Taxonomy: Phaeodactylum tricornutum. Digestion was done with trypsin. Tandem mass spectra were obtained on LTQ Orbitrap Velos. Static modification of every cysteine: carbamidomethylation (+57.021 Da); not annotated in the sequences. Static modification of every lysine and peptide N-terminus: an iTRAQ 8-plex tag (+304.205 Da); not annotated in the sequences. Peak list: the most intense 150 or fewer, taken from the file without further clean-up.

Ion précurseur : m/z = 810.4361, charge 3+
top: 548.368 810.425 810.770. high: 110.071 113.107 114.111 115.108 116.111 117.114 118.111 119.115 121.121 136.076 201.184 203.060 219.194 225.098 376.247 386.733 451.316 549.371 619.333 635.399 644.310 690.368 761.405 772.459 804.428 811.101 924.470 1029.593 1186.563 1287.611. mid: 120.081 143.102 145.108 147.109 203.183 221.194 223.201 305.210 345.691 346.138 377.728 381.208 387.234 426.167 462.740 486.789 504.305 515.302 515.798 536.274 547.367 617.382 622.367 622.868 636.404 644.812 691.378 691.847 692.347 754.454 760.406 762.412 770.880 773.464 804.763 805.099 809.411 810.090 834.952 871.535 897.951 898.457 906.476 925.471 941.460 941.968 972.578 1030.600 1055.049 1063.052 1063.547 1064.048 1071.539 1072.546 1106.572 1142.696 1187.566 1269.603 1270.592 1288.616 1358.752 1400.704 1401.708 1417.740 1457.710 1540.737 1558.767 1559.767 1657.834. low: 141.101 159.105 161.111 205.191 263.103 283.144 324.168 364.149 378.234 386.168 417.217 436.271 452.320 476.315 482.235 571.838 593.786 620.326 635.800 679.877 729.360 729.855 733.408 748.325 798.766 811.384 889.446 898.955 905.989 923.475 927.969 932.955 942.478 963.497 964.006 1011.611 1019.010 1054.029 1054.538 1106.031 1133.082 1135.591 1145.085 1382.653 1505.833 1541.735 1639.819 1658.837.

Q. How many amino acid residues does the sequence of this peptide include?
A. 17 residues long.

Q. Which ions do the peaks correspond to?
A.
ion	m/z
y1 +K	451.32
y2 +P	548.37
y3 +S	635.40
y4 +H	772.46
y4²⁺	386.73
y5 +V	871.54
y5²⁺	436.27
y6 +T	972.58
y6²⁺	486.79
y7 +G	1029.59
y7²⁺	515.30
y8 +L	1142.70
y8²⁺	571.84
y9²⁺ +T	622.37
y10 +D	1358.75
y10²⁺	679.88
y11 +F	1505.83
y12²⁺ +Y	834.95
y14²⁺ +AA	905.99
y15²⁺ +D	963.50
b1 +A	376.25
b2 +Q	504.31
b3 +D	619.33
b4 +A	690.37
b5 +A	761.41
b6 +Y	924.47
b7 +F	1071.54
b8 +D	1186.56
b9 +T	1287.61
b10 +L	1400.70
b11 +G	1457.71
b12 +T	1558.77
b13 +V	1657.83
b14²⁺ +H	897.95
b15²⁺ +S	941.46
y3-H2O	617.38
y4-H2O	754.45
y4-H2O²⁺	377.73
y16-NH3²⁺	1019.01
b9-H2O	1269.60
b12-H2O	1540.74
b13-H2O	1639.82
b14-NH3²⁺	889.45
b15-NH3²⁺	932.96
a2	476.32
a5	733.41
parent-H2O³⁺	804.43
int(HS)	225.10
int(FD)	263.10
int(VHS)	324.17
int(FDT-H2O)	346.14
int(FDT)	364.15
int(QDAA)	386.17
int(YFD)	426.17
imm H	110.07
imm Y	136.08
intact tag	305.21
reporter	113.11
reporter	114.11
reporter	115.11
reporter	116.11
reporter	117.11
reporter	118.11
reporter	119.12
reporter	121.12
y4²⁺ M+1	387.23
y1 M+1	452.32
y2 M+1	549.37
y9²⁺ M+1	622.87
y3 M+1	636.40
b5 M+1	762.41
y4 M+1	773.46
parent-H2O³⁺ M+1	804.76
parent-H2O³⁺ M+2	805.10
b14²⁺ M+1	898.46
b14²⁺ M+2	898.96
b6 M+1	925.47
b15²⁺ M+1	941.97
b15²⁺ M+2	942.48
y15²⁺ M+1	964.01
y7 M+1	1030.60
b7 M+1	1072.55
b8 M+1	1187.57
b9 M+1	1288.62
b10 M+1	1401.71
b12-H2O M+1	1541.74
b12 M+1	1559.77
b13 M+1	1658.84

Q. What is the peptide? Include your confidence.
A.
1. AQDAAYFDTLGTVHSPK	99%

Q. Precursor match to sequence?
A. Error in ppm: +0.7 (calculated m/z 810.4355).

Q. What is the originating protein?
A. Carbonic anhydrase (CA, Q945G8), residues 75 to 91 (not unique: other genes encoding it, 1).

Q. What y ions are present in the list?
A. y1, y2, y3, y4, y5, y6, y7, y8, y9, y10, y11, y12, y14 and y15.

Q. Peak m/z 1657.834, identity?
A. Assignment for m/z 1657.834: b13, i.e. the first 13 residues (AQDAAYFDTLGTV), charge 1+.